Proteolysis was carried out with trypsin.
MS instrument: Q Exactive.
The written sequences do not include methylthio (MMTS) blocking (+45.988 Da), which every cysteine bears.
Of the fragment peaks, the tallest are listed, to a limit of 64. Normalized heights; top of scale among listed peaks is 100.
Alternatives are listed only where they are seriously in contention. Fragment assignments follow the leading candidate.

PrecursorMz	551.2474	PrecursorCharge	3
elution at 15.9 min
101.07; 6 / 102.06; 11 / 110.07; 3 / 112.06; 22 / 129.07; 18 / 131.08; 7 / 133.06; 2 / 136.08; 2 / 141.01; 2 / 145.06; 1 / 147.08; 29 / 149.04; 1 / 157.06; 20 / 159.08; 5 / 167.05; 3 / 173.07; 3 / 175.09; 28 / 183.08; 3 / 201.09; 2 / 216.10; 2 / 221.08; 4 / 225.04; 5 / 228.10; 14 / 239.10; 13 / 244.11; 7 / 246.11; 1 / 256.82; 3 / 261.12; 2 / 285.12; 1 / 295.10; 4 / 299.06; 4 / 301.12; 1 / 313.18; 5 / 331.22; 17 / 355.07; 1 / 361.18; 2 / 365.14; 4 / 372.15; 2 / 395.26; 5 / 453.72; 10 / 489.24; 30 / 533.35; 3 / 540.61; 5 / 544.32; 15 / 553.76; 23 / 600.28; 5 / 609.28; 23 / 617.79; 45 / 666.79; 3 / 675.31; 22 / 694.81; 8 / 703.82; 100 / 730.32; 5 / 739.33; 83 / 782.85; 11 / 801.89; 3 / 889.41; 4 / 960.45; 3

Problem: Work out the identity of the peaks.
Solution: 703.82: y(13)++, 739.33: y(14)++, 617.79: y(11)++, 489.24: y(9)++, 147.08: a(2)+, 553.76: y(10)++, 609.28: y(11)-NH3++, 675.31: y(12)++, 157.06: b(2)-H2O+, 331.22: y(2)+, 228.10: b(3)-H2O+, 782.85: y(15)++, 102.06: E immonium, 453.72: y(8)++, 694.81: y(13)-H2O++, 131.08: SA-CO internal, 101.07: Q immonium, 730.32: y(14)-H2O++, 159.08: SA internal, 889.41: y(8)-NH3+, 960.45: y(9)-NH3+, 666.79: y(12)-NH3++, 183.08: EA-H2O internal, 201.09: EA internal, 361.18: y(6)++, 216.10: QS internal, 301.12: GDQ internal, 246.11: b(3)+, 285.12: b(4)-H2O+

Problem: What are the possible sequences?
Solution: SSAGDQEAGQSSTDRR (prob. 99%)